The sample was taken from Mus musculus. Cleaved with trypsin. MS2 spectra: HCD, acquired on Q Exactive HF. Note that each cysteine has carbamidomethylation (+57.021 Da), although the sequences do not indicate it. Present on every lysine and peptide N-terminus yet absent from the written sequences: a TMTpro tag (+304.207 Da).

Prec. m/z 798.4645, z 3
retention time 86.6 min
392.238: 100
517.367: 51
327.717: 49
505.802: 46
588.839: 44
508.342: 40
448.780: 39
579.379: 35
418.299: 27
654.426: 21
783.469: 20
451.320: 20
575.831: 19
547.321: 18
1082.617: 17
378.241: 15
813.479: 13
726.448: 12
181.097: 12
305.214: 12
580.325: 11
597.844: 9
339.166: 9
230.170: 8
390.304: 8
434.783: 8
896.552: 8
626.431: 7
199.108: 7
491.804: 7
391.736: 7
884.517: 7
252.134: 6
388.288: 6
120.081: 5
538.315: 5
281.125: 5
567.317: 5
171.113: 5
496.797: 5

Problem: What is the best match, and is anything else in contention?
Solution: IVHELNTTVPTASFAGK
Probability correct: 0.99
Alternative assignments: -

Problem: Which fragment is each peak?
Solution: 451.32 is y1, 508.34 is y2, 579.38 is y3, 726.45 is y4, 813.48 is y5, 884.52 is y6, 1082.62 is y8, 418.30 is b1, 517.37 is b2, 654.43 is b3, 327.72 is b3^2, 783.47 is b4, 392.24 is b4^2, 896.55 is b5, 448.78 is b5^2, 505.80 is b6^2, 496.80 is b6-H2O^2, 547.32 is b7-H2O^2, 597.84 is b8-H2O^2, 390.30 is a1, 626.43 is a3, 171.11 is internal-PT-CO, 181.10 is internal-PT-H2O, 199.11 is internal-PT, 120.08 is immonium F, 305.21 is whole tag